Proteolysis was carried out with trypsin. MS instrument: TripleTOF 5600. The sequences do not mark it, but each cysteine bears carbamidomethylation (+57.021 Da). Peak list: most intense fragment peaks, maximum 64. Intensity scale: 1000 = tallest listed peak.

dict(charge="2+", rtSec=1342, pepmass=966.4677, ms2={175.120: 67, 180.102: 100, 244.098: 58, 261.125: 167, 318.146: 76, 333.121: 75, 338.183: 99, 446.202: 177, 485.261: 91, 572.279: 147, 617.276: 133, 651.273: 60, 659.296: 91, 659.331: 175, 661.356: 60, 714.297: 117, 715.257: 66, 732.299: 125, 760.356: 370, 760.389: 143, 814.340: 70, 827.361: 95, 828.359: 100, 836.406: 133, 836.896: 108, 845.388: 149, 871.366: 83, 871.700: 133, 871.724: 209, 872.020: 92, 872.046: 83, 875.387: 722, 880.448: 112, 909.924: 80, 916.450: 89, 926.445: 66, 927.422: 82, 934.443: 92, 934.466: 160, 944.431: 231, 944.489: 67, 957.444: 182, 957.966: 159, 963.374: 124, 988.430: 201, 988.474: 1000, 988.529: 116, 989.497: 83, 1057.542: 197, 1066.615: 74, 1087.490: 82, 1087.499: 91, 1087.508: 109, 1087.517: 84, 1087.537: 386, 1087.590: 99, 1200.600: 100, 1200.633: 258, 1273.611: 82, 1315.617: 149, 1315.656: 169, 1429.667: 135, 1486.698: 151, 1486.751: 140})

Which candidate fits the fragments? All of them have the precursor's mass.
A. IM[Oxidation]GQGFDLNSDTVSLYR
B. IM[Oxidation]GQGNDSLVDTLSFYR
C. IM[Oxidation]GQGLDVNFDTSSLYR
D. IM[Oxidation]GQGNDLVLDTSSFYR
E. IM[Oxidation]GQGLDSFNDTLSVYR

D fits best.

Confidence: highly likely, 90%
Matched peaks: [(175.120, "y1"), (261.125, "b2"), (318.146, "b3"), (333.121, "internal-M[Oxidation]GQ"), (338.183, "y2"), (446.202, "b4"), (485.261, "y3"), (572.279, "y4"), (617.276, "b6"), (659.331, "y5"), (714.297, "b7-H2O"), (715.257, "b7-NH3"), (732.299, "b7"), (760.356, "y6"), (827.361, "b8-H2O"), (828.359, "b8-NH3"), (836.406, "y15 2+"), (836.896, "y15 2+ isotope"), (845.388, "b8"), (875.387, "y7"), (880.448, "b9-CH4SO"), (909.924, "y16 2+"), (916.450, "a9"), (926.445, "b9-H2O"), (927.422, "b9-NH3"), (934.466, "precursor-CH4SO 2+"), (944.431, "b9"), (957.444, "precursor-H2O 2+"), (957.966, "precursor-NH3 2+"), (988.474, "y8"), (1057.542, "b10"), (1087.537, "y9"), (1200.633, "y10"), (1273.611, "b12"), (1315.656, "y11"), (1429.667, "y12"), (1486.698, "y13")]